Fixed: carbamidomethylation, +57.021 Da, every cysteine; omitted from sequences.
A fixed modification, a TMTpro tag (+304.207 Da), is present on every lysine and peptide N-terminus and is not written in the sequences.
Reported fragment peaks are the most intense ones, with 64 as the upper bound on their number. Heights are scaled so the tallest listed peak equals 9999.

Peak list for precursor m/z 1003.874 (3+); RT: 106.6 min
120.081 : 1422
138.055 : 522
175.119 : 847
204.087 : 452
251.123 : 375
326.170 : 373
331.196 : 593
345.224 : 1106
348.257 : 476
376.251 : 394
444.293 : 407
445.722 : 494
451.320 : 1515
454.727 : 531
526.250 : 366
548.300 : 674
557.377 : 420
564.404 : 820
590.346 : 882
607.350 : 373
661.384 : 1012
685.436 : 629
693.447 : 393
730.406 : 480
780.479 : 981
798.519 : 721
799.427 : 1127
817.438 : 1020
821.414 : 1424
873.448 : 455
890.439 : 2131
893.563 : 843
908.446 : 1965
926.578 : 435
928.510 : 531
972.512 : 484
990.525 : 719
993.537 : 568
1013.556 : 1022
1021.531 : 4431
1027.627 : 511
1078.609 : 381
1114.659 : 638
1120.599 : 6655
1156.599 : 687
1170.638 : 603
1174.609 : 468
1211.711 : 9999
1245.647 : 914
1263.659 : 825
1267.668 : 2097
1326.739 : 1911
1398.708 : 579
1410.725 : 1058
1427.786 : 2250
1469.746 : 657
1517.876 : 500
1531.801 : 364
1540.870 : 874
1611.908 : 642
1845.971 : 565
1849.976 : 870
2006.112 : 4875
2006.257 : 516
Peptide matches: {"DQLCSLVFMALTDPSTQLQLVGIR": "99%"}
Elemental formula: C126[13C]7H222N32[15N]2O40S2
Explained intensity: 61%
Bonds covered: 21 of 23
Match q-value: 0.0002
Observed mass: 3008.600 Da
Residues whose order the peaks leave open: D1-Q2, G22-I23
What each peak is:
120.081 : 1422 "imm F"
138.055 : 522 "?"
175.119 : 847 "y1"
204.087 : 452 "?"
251.123 : 375 "?"
326.170 : 373 "?"
331.196 : 593 "?"
345.224 : 1106 "y3"
348.257 : 476 "?"
376.251 : 394 "?"
444.293 : 407 "y4"
445.722 : 494 "?"
451.320 : 1515 "?"
454.727 : 531 "?"
526.250 : 366 "?"
548.300 : 674 "b2"
557.377 : 420 "y5"
564.404 : 820 "?"
590.346 : 882 "?"
607.350 : 373 "?"
661.384 : 1012 "b3"
685.436 : 629 "y6"
693.447 : 393 "?"
730.406 : 480 "?"
780.479 : 981 "?"
798.519 : 721 "y7"
799.427 : 1127 "?"
817.438 : 1020 "?"
821.414 : 1424 "b4"
873.448 : 455 "?"
890.439 : 2131 "b5-H2O"
893.563 : 843 "?"
908.446 : 1965 "b5"
926.578 : 435 "y8"
928.510 : 531 "?"
972.512 : 484 "?"
990.525 : 719 "?"
993.537 : 568 "a6"
1013.556 : 1022 "?"
1021.531 : 4431 "b6"
1027.627 : 511 "y9"
1078.609 : 381 "?"
1114.659 : 638 "y10"
1120.599 : 6655 "b7"
1156.599 : 687 "?"
1170.638 : 603 "?"
1174.609 : 468 "?"
1211.711 : 9999 "y11"
1245.647 : 914 "?"
1263.659 : 825 "?"
1267.668 : 2097 "b8"
1326.739 : 1911 "y12"
1398.708 : 579 "b9"
1410.725 : 1058 "?"
1427.786 : 2250 "y13"
1469.746 : 657 "b10"
1517.876 : 500 "?"
1531.801 : 364 "?"
1540.870 : 874 "y14"
1611.908 : 642 "y15"
1845.971 : 565 "?"
1849.976 : 870 "?"
2006.112 : 4875 "?"
2006.257 : 516 "?"

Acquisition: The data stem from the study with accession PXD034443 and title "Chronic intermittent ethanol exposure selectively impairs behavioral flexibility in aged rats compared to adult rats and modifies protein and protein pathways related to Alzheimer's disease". The specimen is from Rattus norvegicus. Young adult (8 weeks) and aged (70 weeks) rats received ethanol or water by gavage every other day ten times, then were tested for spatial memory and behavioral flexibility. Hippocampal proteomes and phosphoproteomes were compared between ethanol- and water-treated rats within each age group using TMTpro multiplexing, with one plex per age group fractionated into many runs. Experimental condition: material: hippocampus; time: young adult (8 weeks old at start); tmt mix: ethanol gavage and water gavage rats; fraction: 21. The proteins were cleaved with trypsin. Data acquired on Q Exactive HF.